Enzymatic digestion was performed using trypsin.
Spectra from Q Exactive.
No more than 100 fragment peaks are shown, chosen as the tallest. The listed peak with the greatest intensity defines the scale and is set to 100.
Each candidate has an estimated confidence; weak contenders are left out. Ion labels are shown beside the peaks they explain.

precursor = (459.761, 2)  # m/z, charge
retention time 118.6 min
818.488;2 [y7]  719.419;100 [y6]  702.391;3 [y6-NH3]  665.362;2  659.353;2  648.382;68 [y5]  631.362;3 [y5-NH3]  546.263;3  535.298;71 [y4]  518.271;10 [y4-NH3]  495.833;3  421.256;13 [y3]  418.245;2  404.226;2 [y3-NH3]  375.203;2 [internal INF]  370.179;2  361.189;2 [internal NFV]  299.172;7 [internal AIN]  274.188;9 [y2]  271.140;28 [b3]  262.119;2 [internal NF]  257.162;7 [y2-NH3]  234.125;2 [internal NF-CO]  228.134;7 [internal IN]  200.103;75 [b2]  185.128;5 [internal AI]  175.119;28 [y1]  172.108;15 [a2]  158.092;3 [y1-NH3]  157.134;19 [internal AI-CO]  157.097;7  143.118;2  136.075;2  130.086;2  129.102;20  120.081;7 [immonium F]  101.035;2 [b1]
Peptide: (carb)-GVAINFVR
Match probability: 90%
Competing matches: nothing close
Modifications: carbamylation on the N-terminus | Theoretical neutral mass: 917.5083 Da | Matched intensity: 91% | Order taken from the database: none